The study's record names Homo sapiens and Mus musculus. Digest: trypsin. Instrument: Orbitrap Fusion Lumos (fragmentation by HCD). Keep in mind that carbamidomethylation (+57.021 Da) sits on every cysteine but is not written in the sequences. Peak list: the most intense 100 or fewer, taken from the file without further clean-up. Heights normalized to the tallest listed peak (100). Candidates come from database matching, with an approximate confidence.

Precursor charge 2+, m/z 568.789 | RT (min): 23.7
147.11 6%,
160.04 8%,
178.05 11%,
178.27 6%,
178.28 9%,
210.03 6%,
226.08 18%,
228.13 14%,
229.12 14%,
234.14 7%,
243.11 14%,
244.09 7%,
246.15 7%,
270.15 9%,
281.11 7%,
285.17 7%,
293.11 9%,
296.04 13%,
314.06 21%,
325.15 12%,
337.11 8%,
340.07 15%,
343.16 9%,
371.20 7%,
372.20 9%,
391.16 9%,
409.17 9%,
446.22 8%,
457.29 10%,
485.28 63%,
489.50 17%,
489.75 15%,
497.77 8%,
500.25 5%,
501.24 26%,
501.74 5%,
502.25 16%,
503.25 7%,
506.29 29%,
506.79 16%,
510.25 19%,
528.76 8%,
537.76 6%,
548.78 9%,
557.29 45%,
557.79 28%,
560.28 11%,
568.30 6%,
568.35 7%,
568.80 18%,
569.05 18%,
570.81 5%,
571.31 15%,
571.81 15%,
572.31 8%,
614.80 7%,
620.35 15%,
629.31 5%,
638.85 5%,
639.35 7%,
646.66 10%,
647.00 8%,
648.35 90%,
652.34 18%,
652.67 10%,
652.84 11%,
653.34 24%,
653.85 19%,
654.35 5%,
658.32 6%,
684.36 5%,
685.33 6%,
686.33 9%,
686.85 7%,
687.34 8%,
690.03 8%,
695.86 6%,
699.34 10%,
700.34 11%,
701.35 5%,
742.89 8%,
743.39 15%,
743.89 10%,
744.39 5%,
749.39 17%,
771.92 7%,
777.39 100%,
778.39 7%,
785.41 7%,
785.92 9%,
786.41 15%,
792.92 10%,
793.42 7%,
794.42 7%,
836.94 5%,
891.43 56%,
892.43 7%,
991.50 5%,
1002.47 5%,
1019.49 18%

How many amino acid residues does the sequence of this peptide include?
It has 9 residues.

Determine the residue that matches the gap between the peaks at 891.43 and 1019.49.
A residue mass of 128.06, that of glutamine (Q), matches the observed gap of 128.06.

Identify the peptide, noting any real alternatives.
RQSLYENQV
Conf.: 99%

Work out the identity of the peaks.
- y2-H2O+, 228.13
- y2-NH3+, 229.12
- y2+, 246.15
- b2+, 285.17
- y3-NH3+, 343.16
- b3+, 372.20
- b7++, 446.22
- a4+, 457.29
- b4+, 485.28
- b8-H2O++, 501.24
- b8-NH3++, 501.74
- b8++, 510.25
- parent-NH3++, 560.28
- a5+, 620.35
- b5+, 648.35
- a6+, 749.39
- b6+, 777.39
- b6+ M+1, 778.39
- b7+, 891.43
- b7+ M+1, 892.43
- a8+, 991.50
- b8-NH3+, 1002.47
- b8+, 1019.49

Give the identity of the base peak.
At m/z 777.39: b6+, corresponding to the first 6 residues (RQSLYE), charge 1+.